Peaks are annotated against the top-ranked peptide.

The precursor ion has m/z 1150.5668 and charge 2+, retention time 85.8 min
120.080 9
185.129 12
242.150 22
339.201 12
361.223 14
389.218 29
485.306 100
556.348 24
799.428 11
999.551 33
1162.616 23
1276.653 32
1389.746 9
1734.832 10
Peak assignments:
485.306 → y4
556.348 → y5 +A
799.428 → y7 +EN
999.551 → y9 +SL
1162.616 → y10 +Y
1276.653 → y11 +N
1389.746 → y12 +I
185.129 → b2 +AI
242.150 → b3 +G
389.218 → b4 +F
1734.832 → y15-CH4SO
361.223 → a4
339.201 → int PLQ
120.080 → imm. F
Candidate peptides:
- AIGFIDM(+15.99)M(+15.99)INYSLENAPLQK (confidence 0.99)
Calculated monoisotopic mass: 2299.1228 Da
Error: -1.6 ppm
Bond coverage: 10 of 19
Residues the ladder does not order: A1-I2, I5-M8, S12-L13, E14-N15, P17-K20

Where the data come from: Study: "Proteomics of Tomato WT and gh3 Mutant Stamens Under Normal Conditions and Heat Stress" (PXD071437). Organism(s): Solanum lycopersicum. Recorded for this sample: strain: Micro-Tom; material: stamens from 10 mm floral buds. The digesting enzyme was trypsin. The instrument used was Q Exactive.